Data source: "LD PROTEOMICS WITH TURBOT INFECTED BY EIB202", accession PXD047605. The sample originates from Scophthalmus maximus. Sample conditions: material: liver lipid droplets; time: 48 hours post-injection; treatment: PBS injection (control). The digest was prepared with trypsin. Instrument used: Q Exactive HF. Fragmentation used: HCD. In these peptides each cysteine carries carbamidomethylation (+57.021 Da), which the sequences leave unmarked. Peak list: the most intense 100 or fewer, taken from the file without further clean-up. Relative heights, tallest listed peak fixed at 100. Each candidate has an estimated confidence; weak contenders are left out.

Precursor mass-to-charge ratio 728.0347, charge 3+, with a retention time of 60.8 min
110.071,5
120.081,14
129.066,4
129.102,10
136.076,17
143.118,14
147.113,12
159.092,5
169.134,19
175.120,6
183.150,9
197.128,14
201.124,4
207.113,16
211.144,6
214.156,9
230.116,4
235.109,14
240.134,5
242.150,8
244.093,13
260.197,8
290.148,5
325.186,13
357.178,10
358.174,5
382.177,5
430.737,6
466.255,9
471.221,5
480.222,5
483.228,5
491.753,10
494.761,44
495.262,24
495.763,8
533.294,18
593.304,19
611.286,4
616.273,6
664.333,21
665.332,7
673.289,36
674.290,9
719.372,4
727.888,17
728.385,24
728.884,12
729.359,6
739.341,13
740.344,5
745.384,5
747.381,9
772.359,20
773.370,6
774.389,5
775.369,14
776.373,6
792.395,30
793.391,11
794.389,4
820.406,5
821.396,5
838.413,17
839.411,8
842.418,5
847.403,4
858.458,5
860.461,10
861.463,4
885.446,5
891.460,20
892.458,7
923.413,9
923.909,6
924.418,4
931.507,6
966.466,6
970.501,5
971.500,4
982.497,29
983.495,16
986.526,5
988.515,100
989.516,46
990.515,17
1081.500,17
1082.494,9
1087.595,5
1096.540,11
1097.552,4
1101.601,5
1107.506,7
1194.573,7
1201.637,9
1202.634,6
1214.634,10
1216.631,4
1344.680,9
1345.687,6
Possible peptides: no reliable match
Observed mass: 2181.082 Da